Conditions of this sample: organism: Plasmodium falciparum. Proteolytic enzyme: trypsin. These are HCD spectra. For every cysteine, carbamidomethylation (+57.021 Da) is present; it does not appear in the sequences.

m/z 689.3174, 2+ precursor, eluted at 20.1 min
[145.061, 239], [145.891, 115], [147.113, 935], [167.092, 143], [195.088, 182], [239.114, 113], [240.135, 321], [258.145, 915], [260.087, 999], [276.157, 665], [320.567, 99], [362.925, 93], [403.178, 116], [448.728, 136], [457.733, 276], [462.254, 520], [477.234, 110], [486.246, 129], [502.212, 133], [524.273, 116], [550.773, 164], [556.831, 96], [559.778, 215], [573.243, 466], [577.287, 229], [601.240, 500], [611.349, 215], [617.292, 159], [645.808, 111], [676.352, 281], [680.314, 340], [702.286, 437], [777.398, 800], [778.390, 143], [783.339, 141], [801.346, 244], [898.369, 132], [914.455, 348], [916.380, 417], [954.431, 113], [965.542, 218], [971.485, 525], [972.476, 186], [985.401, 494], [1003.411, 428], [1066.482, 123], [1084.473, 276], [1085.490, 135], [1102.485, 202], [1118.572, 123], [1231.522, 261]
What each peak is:
- 147.113: y1
- 276.157: y2
- 462.254: y4
- 577.287: y5
- 676.352: y6
- 777.398: y7
- 914.455: y8
- 457.733: y8^2+
- 971.485: y9
- 486.246: y9^2+
- 559.778: y10^2+
- 617.292: y11^2+
- 645.808: y12^2+
- 145.061: b2
- 260.087: b3
- 601.240: b6
- 702.286: b7
- 801.346: b8
- 916.380: b9
- 1003.411: b10
- 502.212: b10^2+
- 1102.485: b11
- 1231.522: b12
- 258.145: y2-18
- 448.728: y8-18^2+
- 477.234: y9-18^2+
- 550.773: y10-18^2+
- 783.339: b8-18
- 898.369: b9-18
- 985.401: b10-18
- 1084.473: b11-18
- 573.243: a6
- 680.314: precursor-18^2+
- 167.092: GH-28 internal
- 195.088: GH internal
- 239.114: HT internal
Candidate sequences: {"SGDFGHTVDSVEK": "99%"}
Chemical formula: C58H88N16O23 | Calculated monoisotopic mass: 1376.6208 Da | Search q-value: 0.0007 | Cleavage: one end was not made by the enzyme